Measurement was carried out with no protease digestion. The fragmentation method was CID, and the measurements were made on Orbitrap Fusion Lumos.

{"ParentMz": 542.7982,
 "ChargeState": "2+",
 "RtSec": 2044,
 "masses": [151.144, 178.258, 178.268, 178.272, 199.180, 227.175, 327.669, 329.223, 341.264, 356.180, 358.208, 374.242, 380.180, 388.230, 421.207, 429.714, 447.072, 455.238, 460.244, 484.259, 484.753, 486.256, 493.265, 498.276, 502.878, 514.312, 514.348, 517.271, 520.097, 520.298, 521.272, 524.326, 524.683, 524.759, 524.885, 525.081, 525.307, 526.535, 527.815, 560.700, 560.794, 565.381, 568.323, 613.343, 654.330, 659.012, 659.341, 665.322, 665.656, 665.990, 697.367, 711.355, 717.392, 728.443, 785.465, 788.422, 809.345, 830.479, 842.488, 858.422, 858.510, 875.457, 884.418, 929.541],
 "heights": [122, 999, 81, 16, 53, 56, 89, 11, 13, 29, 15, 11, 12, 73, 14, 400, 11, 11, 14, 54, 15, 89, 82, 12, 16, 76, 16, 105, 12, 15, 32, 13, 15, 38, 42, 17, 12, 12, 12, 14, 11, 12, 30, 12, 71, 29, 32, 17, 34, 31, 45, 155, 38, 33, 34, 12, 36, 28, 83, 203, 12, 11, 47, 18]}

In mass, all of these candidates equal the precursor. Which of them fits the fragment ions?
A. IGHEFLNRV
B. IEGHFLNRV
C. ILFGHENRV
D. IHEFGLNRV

C: ILFGHENRV.

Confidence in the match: high
Fragment annotation:
199.180 a2
227.175 b2
327.669 y5²⁺
356.180 y6²⁺
374.242 b3
388.230 y3
429.714 y7²⁺
455.238 int(LFGH)
484.259 b8²⁺
486.256 y8²⁺
517.271 y4
568.323 b5
654.330 y5
697.367 b6
711.355 y6
858.422 y7